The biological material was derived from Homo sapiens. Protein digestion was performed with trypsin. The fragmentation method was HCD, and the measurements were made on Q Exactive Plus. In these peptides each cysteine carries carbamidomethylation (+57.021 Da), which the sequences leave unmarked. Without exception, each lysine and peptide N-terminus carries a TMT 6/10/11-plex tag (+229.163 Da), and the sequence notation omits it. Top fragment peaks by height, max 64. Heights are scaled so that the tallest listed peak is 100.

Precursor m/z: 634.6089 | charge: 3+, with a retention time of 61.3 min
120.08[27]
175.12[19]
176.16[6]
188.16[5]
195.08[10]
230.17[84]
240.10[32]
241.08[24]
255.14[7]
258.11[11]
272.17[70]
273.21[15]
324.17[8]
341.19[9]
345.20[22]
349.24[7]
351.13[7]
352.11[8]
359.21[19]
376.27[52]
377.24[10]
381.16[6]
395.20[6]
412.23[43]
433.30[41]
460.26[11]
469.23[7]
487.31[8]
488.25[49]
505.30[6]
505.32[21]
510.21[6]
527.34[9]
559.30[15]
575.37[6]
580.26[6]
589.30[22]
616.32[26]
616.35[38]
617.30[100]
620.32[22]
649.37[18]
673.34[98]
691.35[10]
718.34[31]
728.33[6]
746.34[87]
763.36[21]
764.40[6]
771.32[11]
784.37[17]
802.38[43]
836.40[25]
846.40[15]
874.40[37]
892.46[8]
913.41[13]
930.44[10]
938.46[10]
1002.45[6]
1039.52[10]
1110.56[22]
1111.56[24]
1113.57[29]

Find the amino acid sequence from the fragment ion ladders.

For precursor m/z 634.6089 and charge 3+: neutral mass 1900.805 Da.

Series: y; read from: C-terminus; start: water plus a proton (19.018):
y1 175.12: +156.10 = R
y2 272.17: +97.05 = P
y ion 510.21: +238.04 = a gap of unknown composition
y ion 771.32: +261.11 = perhaps F + N (order unknown)
From: last y ion; to: whole peptide (MH+); difference: 1130.49 = a gap of unknown composition

In the b series, reading runs from the N-terminus and begins at a proton (1.007):
b1 359.21: +358.20 = E with the terminal +229.16
b2 488.25: +129.04 = E
b3 617.30: +129.05 = E
b4 746.34: +129.04 = E
b5 874.40: +128.06 = Q
b6 1002.45: +128.05 = Q

From b 1002.45, y 771.32 and the neutral mass: 129.05 = E

So far the sequence reads EEEEQQE[gap 261.11][gap 238.04]PR, with masses in place of the unread parts.

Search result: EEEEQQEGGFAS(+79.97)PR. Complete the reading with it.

GGF weighs 261.111, for the gap of 261.11.
AS(+79.97) weighs 238.035, for the gap of 238.04.
Total: 1900.804 Da calculated, 1900.805 Da from the precursor.

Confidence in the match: confident, 99%
Assignments:
- b3, 617.30
- y7-H3PO4, 673.34
- b4, 746.34
- cleaved tag, 230.17
- y2, 272.17
- b2, 488.25
- y8-H3PO4, 802.38
- y4-H3PO4, 412.23
- b5, 874.40
- int. EQ-H2O, 240.10
- a4, 718.34
- immonium F, 120.08
- y6-H3PO4, 616.32
- a3, 589.30
- b1, 359.21
- y1, 175.12
- y5-H3PO4, 559.30
- a5, 846.40
- int. EQ, 258.11
- a2, 460.26
- y7, 771.32
- y9-H3PO4, 930.44
- y3-H3PO4, 341.19
- y2-NH3, 255.14
- b4-H2O, 728.33
- b6, 1002.45
- y4, 510.21
Probable co-eluting peptide: FQDTDGK, charge 2, m/z 634.85; its peaks: y1 376.27, y2 433.30, b2 505.30, b3 620.32, y4 649.37, y5 764.40, b5 836.40, y6 892.46